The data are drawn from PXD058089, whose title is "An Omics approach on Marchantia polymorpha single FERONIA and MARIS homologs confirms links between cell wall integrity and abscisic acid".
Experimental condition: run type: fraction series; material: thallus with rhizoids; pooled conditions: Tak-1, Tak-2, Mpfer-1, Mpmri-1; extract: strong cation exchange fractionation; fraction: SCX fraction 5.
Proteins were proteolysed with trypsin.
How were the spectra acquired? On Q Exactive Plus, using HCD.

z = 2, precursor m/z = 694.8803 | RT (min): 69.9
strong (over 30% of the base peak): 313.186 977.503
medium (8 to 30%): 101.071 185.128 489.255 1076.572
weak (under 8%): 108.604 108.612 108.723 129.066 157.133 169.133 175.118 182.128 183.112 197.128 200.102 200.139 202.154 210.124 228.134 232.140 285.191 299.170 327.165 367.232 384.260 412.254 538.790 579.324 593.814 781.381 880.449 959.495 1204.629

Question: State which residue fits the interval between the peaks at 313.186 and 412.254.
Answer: Between the peaks lies a gap of 99.068, matching valine (V), for which the residue mass is 99.068.

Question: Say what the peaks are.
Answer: 175.118 = y1, 232.140 = y2, 579.324 = y5, 781.381 = y7, 880.449 = y8, 977.503 = y9, 489.255 = y9 2+, 1076.572 = y10, 538.790 = y10 2+, 1204.629 = y11, 185.128 = b2, 313.186 = b3, 412.254 = b4, 959.495 = y9-H2O, 593.814 = y11-H2O 2+, 157.133 = a2, 285.191 = a3, 384.260 = a4, 169.133 = internal VP-CO, 197.128 = internal VP, 200.102 = internal AQ, 200.139 = internal QV-CO, 228.134 = internal QV, 299.170 = internal AQV, 101.071 = imm. Q

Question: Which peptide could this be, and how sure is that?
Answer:
#1 IAQVPVSDAYLGR [almost certain]

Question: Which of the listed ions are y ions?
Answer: y1, y2, y5, y7, y8, y9, y10 and y11.

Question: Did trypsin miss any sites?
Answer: Count: 0.

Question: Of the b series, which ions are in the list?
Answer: b2, b3 and b4.

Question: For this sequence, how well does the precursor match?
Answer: The expected m/z is 694.8803, making the error +0.1 ppm.